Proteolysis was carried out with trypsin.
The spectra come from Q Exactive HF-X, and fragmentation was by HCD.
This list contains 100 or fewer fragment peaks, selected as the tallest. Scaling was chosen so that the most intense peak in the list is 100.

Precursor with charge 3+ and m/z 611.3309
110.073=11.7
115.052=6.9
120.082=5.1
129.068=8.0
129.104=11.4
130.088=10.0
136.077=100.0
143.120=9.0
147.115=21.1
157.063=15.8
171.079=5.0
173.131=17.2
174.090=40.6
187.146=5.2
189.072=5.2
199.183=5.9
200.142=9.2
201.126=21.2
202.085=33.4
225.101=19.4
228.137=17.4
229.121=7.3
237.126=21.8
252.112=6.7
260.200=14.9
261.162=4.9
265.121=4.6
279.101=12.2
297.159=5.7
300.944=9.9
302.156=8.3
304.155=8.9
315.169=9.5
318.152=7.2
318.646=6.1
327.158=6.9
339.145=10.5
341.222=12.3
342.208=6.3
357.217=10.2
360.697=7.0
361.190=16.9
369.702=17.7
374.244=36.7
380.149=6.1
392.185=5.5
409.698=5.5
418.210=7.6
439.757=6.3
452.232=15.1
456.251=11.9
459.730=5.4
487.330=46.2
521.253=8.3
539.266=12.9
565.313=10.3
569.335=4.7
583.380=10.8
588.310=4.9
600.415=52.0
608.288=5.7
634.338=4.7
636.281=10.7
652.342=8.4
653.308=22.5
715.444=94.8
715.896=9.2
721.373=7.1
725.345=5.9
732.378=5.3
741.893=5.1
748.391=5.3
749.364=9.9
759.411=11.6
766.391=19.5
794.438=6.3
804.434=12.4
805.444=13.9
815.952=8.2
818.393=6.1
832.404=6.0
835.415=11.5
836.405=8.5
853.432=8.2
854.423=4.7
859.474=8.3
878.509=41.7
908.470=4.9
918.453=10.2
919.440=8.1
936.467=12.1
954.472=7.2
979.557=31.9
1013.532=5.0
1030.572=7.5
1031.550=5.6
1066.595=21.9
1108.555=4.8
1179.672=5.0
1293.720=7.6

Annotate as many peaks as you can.
110.073 (H immonium), 129.104 (y1-H2O+), 130.088 (y1-NH3+), 136.077 (Y immonium), 147.115 (y1+), 173.131 (internal SL-CO), 174.090 (a2+), 200.142 (internal NL-CO), 201.126 (internal SL), 202.085 (b2+), 225.101 (internal SH), 228.137 (internal NL), 229.121 (internal DL), 237.126 (internal TY-CO), 252.112 (internal HN), 260.200 (y2+), 265.121 (internal TY), 279.101 (internal YD), 297.159 (b3-H2O+), 315.169 (b3+), 318.152 (b6-H2O++), 318.646 (b6-NH3++), 327.158 (b6++), 339.145 (internal SHN), 341.222 (internal LLN), 342.208 (internal DLL), 357.217 (y3-NH3+), 374.244 (y3+), 380.149 (internal TYD), 392.185 (internal YDL), 418.210 (b8-H2O++), 439.757 (y7++), 452.232 (internal LSHN), 456.251 (internal DLLN), 487.330 (y4+), 521.253 (b5-H2O+), 539.266 (b5+), 600.415 (y5+), 636.281 (b6-NH3+), 653.308 (b6+), 715.444 (y6+), 715.896 (y12++), 749.364 (b7-NH3+), 759.411 (y13++), 766.391 (b7+), 815.952 (y14++), 835.415 (b8-H2O+), 836.405 (b8-NH3+), 853.432 (b8+), 859.474 (y15++), 878.509 (y7+), 936.467 (b9-H2O+), 954.472 (b9+), 979.557 (y8+), 1066.595 (y9+), 1179.672 (y10+), 1293.720 (y11+)

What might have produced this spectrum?
NSLSHNLSTYDLLNIK [99%]

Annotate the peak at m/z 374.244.
The peak at m/z 374.244 comes from y3+, that is, the last 3 residues (NIK), charge 1+.

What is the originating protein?
Aldehyde-alcohol dehydrogenase (adhE, A0AB35G039, Leuconostoc gelidum), residues 451 to 466.